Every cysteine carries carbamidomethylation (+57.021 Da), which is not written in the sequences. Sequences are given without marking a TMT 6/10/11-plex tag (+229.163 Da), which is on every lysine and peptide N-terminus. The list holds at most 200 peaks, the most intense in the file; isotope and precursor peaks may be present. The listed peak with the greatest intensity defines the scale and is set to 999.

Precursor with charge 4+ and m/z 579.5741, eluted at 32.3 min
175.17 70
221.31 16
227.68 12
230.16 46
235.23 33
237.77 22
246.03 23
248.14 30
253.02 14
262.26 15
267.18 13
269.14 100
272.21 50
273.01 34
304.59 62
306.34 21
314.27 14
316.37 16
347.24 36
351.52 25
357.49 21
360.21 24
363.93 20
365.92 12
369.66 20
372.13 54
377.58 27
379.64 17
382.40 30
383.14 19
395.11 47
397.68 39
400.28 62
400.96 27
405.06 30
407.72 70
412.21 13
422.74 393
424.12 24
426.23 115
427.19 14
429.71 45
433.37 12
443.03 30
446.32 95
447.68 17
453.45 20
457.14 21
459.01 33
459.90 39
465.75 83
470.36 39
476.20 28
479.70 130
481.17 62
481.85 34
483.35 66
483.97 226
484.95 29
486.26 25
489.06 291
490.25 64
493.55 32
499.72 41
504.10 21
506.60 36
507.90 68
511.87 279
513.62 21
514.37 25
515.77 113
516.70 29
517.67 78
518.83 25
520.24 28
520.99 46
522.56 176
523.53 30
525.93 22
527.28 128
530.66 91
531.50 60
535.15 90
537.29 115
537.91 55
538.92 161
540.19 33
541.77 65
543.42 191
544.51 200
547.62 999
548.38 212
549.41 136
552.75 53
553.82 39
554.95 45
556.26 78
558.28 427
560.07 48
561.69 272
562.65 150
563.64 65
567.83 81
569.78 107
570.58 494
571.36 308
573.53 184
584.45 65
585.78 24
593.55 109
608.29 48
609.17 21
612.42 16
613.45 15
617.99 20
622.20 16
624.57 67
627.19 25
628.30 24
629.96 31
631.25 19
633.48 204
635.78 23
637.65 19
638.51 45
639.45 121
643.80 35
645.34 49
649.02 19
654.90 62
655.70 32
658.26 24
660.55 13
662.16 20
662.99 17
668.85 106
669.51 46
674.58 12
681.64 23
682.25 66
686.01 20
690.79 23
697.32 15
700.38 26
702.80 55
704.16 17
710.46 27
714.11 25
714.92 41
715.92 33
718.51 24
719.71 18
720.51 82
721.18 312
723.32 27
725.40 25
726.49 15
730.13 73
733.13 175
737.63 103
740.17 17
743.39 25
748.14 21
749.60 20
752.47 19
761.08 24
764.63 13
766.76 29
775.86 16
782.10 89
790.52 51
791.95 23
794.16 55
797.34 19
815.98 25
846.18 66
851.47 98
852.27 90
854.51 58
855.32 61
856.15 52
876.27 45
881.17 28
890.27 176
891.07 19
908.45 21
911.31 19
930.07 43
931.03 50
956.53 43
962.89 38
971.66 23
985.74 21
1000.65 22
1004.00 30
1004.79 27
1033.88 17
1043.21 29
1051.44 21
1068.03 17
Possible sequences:
1. RAPGAKPEAQGGEAHQPR - 99%
Theoretical neutral mass: 2314.2660 Da
Error: +0.6 ppm
Protein: Uncharacterized protein (PAPYR_1960, A0ABQ8UQF6)
Order not fixed by the main ion series: R1-A9
Matched peaks: y1 (175.17), y2 (272.21), y3 (400.28), y8(2+) or y12(3+) (426.23), b12(3+) (527.28), y4 (537.29), y5 (608.29), y5 M+1 (609.17), b9(2+) (668.85), b10(2+) (733.13), y8 (851.47), b14(2+) (890.27)

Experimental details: Organism of origin: Paratrimastix pyriformis. Differential centrifugation fractions (9 pellets plus cytosol); SP3 trypsin digestion; TMT10plex labelling; pooled and high-pH reversed-phase fractionated into 8 fractions; nanoLC on 50 cm EASY-Spray column, Orbitrap Fusion SPS-MS3. The proteins were cleaved with trypsin. Fragment spectra were generated by CID and measured on Orbitrap Fusion. MS2 resolution: low (0.5 m/z tolerance).